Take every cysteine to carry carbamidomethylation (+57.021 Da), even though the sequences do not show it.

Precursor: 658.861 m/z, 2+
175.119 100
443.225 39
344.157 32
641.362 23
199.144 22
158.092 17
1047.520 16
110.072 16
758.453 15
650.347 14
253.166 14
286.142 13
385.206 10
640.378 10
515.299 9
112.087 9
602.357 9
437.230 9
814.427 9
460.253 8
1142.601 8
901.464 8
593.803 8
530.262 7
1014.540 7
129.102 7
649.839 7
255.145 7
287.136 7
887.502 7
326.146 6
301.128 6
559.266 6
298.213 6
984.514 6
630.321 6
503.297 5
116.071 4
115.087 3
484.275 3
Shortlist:
#1 LRCEGVVSLQR (0.99)
Modified residues: only the fixed ones | Molecular formula: C54H97N19O17S | Monoisotopic mass: 1315.7031 Da | Protein: Acetyltransferase (FRAAL1247, Q0RRB2) | Observed mass: 1315.707 Da | Residues whose order the peaks leave open: L1-R2, G5-V6
Fragment annotation:
y1 175.119
int(VV) 199.144
y1-NH3 158.092
y9 1047.520
y7 758.453
prec-NH3^2 650.347
b2-NH3 253.166
int(EGV) 286.142
int(EGVV) 385.206
R-NH3 immonium 112.087
y5 602.357
b7 814.427
b10 1142.601
b8 901.464
y10-NH3^2 593.803
b9 1014.540
y8 887.502
b4 559.266
y4 503.297

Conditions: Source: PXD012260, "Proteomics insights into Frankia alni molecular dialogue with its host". The sample comes from Frankia alni ACN14a. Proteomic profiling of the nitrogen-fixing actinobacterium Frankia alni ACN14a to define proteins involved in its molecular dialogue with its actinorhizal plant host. Experimental condition: strain: ACN14a. Digest: trypsin. Run on Q Exactive.